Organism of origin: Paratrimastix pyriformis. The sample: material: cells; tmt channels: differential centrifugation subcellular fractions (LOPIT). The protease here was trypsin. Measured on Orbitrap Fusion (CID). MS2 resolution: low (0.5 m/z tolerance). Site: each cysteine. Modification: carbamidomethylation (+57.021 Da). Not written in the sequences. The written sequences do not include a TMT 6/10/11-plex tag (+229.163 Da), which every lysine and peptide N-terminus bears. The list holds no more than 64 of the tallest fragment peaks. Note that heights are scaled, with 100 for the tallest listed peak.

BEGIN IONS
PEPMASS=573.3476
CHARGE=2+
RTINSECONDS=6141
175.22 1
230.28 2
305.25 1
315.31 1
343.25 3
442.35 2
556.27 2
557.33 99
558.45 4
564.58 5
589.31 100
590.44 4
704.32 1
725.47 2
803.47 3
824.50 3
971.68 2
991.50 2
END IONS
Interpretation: IVDPAVFR [99%]
Modifications: only the fixed ones | Chemical formula: C51[13C]4H89N12[15N]O13 | Cleavages seen: 6 of 7 | Protein match: Nucleolar RNA-associated family protein (PAPYR_12486, A0ABQ8U1U5) | Taxon: Paratrimastix pyriformis | Order not shown by the fragments: P4-A5
Marked peaks: 175.22 [y(1)], 315.31 [a(1)], 343.25 [b(1)], 442.35 [b(2)], 557.33 [b(3)], 558.45 [b(3) isotope], 564.58 [prec-H2O++], 589.31 [y(5)], 590.44 [y(5) isotope], 725.47 [b(5)], 803.47 [y(7)], 824.50 [b(6)], 971.68 [b(7)]